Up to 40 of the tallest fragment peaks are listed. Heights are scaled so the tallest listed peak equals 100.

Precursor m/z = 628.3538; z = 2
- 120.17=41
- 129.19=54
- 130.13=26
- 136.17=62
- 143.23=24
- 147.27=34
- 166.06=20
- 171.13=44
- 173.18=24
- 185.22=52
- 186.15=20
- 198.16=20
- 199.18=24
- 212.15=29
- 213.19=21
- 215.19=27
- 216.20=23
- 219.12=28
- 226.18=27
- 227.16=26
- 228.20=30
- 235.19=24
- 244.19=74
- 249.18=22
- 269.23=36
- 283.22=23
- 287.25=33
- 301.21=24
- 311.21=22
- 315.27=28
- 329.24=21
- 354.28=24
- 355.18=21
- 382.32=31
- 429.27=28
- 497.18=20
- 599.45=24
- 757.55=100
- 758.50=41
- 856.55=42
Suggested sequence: LGGTAVGTGLNAPK
Confidence: confident
Runners-up: none
Modified residues: none; Elemental formula: C54H94N16O18; Calculated monoisotopic mass: 1254.6932 Da; Bonds covered: 10 of 13; Protein: fumarate hydratase (LOC724321, A0A7M7MPS0); Position in protein: 274-287; Species: Apis mellifera; Precursor neutral mass: 1254.693 Da
Peaks accounted for:
| m/z | ion |
|---|---|
| 147.27 | y1 |
| 244.19 | y2 |
| 315.27 | y3 |
| 429.27 | y4 |
| 599.45 | y6 |
| 757.55 | y8 |
| 856.55 | y9 |
| 171.13 | b2 |
| 228.20 | b3 |
| 329.24 | b4 |
| 129.19 | y1-H2O |
| 226.18 | y2-H2O |
| 311.21 | b4-H2O |
| 382.32 | b5-H2O |
| 143.23 | a2 |
| 301.21 | a4 |
| 758.50 | y8 iso1 |

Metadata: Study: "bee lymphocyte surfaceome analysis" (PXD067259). The sample was taken from Apis mellifera. Experimental condition: material: hemocytes; extract: cell-surface tryptic shaving peptides. The digesting enzyme was trypsin. Note that the data were acquired on Orbitrap Exploris 240 with HCD fragmentation. MS2 resolution: low (0.5 m/z tolerance).